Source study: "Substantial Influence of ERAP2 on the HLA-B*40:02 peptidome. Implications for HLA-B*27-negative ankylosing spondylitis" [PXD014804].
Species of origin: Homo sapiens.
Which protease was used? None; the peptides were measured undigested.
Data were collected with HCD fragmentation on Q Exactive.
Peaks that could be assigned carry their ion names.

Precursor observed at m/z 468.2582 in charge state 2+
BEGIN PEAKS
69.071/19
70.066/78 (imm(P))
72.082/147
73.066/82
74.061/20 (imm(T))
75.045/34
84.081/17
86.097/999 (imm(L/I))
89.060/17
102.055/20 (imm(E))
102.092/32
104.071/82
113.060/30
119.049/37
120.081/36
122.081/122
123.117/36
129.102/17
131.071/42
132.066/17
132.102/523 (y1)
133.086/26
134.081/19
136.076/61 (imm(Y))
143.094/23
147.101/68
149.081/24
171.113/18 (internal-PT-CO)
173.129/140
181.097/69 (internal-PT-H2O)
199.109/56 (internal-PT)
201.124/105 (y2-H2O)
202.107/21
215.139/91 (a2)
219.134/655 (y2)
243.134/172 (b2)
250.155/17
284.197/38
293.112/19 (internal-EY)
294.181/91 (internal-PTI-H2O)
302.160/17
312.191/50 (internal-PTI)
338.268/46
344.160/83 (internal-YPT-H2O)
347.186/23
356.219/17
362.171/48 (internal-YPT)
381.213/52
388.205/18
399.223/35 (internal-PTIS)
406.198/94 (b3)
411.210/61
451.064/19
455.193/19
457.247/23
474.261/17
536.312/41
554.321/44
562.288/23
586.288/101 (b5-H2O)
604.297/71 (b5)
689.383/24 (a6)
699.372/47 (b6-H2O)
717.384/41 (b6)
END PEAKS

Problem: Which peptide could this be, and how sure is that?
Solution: LEYPTISL (0.99)

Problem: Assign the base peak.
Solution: m/z: 86.097 | Ion: imm(L/I) | Description: the immonium ion of leucine or isoleucine

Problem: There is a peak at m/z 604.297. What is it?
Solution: You are looking at b5 at m/z 604.297, which corresponds to the first 5 residues (LEYPT), charge 1+.

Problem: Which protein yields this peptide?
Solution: Methylosome subunit pICln (CLNS1A, P54105), residues 56 to 63.